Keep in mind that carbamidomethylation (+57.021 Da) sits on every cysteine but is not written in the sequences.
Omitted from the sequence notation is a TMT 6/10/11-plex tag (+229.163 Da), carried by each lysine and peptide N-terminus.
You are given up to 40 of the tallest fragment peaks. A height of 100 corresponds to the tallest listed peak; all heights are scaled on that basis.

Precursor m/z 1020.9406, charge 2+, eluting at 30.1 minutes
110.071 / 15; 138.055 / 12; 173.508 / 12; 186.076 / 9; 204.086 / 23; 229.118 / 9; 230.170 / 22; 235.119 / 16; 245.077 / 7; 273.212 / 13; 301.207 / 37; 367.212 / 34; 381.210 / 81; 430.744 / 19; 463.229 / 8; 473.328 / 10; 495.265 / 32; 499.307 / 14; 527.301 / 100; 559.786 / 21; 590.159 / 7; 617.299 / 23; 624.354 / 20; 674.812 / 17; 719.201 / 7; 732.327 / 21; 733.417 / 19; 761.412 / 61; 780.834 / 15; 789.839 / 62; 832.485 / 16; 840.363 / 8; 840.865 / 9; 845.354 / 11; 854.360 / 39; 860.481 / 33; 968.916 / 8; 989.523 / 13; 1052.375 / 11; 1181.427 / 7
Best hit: APEPHVEEDDDDELDS
P(correct): 99%
Modified residues: only the fixed ones
Theoretical neutral mass: 2039.8646 Da
Matched intensity: 68%
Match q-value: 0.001
Species: Homo sapiens
Precursor neutral mass: 2039.867 Da
What each peak is:
527.301	b3
789.839	b12 2+
761.412	b5
854.360	b13 2+
301.207	b1
860.481	b6
617.299	b9 2+
230.170	intact tag
732.327	b11 2+
559.786	b8 2+
624.354	b4
733.417	a5
674.812	b10 2+
832.485	a6
235.119	PH internal
110.071	imm H
780.834	b12-H2O 2+
499.307	a3
989.523	b7
273.212	a1
845.354	b13-H2O 2+
229.118	VE internal
463.229	EPHV internal
245.077	ED internal

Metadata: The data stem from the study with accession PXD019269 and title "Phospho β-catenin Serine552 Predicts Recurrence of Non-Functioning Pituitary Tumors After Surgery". The sample originates from Homo sapiens. Experimental condition: material: pituitary tumour tissue; clinical group: non-functioning pituitary tumour; extract: TiO2 phosphopeptide enrichment; tmt channels: non-invasive/non-recurrent (126), invasive (127, 129), recurrent (130); fraction: bRPLC fraction 12. Digestion: trypsin. Peptides were fragmented with HCD and the spectra were recorded on LTQ Orbitrap.